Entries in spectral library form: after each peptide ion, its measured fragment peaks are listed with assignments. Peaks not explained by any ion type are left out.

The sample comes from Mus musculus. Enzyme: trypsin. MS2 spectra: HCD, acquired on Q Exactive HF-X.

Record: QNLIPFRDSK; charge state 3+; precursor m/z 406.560
86.097 100 imm L/I
120.081 22 imm F
129.102 39 y1-H2O+
147.113 18 y1+
199.180 17 int LI-CO
225.098 14 b2-H2O+
226.082 8 b2-NH3+
227.175 7 int LI
234.145 40 y2+
338.182 14 b3-H2O+
339.165 13 b3-NH3+
375.200 40 y6++
483.762 9 b8-H2O++
505.278 3 y4+
516.256 29 int PFRD
603.287 4 int PFRDS
652.342 10 y5+
732.372 4 y6-NH3+
749.393 25 y6+
862.483 1 y7+
Match probability: 0.99

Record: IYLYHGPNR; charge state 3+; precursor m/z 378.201
86.097 100 imm L/I
110.072 18 imm H
136.076 44 imm Y
175.119 12 y1+
212.103 6 int PN
249.160 20 a2+
277.155 6 b2+
290.651 21 y5++
301.129 4 int YH
372.182 6 y6++
386.216 4 y3+
428.725 4 y7++
443.236 21 y4+
510.256 4 y8++
580.294 11 y5+
743.358 8 y6+
Match probability: 0.99